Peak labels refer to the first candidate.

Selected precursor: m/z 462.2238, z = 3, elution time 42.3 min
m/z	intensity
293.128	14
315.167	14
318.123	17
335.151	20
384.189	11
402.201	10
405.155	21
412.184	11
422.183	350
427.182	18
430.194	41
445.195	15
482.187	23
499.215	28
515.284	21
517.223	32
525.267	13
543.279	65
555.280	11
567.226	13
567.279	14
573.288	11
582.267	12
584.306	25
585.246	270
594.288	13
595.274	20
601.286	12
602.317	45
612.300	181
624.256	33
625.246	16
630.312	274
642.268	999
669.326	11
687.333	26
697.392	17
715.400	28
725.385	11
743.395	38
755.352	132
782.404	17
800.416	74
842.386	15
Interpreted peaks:
ion	m/z
y2	335.151
y3	422.183
y4	585.246
y4^2+	293.128
y5	642.268
y6	755.352
y7	842.386
b3	315.167
b4	430.194
b5	543.279
b6	630.312
b7	743.395
b8	800.416
y2-NH3	318.123
y3-NH3	405.155
y5-H2O	624.256
y5-NH3	625.246
b4-H2O	412.184
b5-H2O	525.267
b6-H2O	612.300
b7-H2O	725.385
b8-H2O	782.404
a4	402.201
a5	515.284
a6	602.317
a7	715.400
int EDLS	445.195
Top hit: GKEDLSLGYSC(cam)R - secure
Modifications: carbamidomethylation on C11
Monoisotopic mass: 1383.6453 Da
Mass error: +3.1 ppm
Share of listed intensity explained: 90%
Source protein: Virion protein (A0A6M4B745)
Location: 124-135

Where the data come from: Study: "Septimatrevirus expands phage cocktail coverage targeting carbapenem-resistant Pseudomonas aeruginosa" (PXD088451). Proteins extracted in SDT buffer at 95°C, FASP digestion with trypsin, peptides extracted with formic acid/acetonitrile into PEG-preloaded vials; nanoLC (RSLC, 2-column, 108 min) DDA on timsTOF HT. Protein cleavage by trypsin. Run on timsTOF HT.